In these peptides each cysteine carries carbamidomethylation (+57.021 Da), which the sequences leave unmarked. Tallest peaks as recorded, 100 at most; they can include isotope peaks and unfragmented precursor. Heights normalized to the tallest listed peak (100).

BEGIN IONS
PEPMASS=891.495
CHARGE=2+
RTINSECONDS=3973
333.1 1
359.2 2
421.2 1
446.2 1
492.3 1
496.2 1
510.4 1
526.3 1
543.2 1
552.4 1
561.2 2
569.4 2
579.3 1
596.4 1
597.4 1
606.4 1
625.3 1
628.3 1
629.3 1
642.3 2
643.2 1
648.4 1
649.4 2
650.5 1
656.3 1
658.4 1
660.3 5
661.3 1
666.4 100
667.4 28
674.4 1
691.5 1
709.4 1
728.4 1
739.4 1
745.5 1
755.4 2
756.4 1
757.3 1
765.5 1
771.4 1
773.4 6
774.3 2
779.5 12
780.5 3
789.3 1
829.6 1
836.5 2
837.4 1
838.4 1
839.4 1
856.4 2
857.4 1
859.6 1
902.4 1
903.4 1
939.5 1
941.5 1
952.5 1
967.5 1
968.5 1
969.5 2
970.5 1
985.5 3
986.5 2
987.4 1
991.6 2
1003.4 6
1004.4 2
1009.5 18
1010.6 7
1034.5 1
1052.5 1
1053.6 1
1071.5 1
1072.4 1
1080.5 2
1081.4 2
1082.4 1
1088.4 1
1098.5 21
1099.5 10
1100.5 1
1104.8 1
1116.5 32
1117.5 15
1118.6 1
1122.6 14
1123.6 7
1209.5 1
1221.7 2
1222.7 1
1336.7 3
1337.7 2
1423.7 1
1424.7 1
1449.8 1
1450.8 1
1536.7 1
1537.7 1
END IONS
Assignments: 666.4 y6, 1116.5 b10, 667.4 y6 13C, 1098.5 b10-H2O, 1009.5 y9, 1117.5 b10 13C, 1122.6 y10, 779.5 y7, 1123.6 y10 13C, 1010.6 y9 13C, 773.4 b7, 1003.4 b9, 660.3 b6, 780.5 y7 13C, 985.5 b9-H2O, 1336.7 y12, 1221.7 y11, 359.2 y3, 569.4 y5, 755.4 b7-H2O, 649.4 y6-NH3, 1004.4 b9 13C, 774.3 b7 13C, 1337.7 y12 13C, 1222.7 y11 13C, 661.3 b6 13C, 650.5 y6-NH3 13C
Candidates, best first:
* GM(+15.99)QLDVIETLPPIIAR: secure, 99%
Modifications: oxidation on M2
Explained intensity: 79%
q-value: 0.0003
Protein: RNA helicase (TCDM_07268, V5BEY7)
Location: 568-583
Protein's organism: Trypanosoma cruzi
Precursor neutral mass: 1780.975 Da
Residues the ladder does not order: G1-L4, E8-T9, P12-I13, I14-R16

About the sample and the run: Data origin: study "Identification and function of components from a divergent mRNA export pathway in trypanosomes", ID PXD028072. Sample source (organism): Trypanosoma cruzi Dm28c. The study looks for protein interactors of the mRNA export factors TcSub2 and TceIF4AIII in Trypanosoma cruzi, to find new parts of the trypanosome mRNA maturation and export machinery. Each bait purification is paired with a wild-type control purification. Sample conditions: strain: Dm28c; treatment: pull-down bait TcSub2. Digestion was done with trypsin. Spectra were acquired on LTQ Orbitrap XL ETD. Fragments were measured at unit resolution, so match them within 0.5 m/z.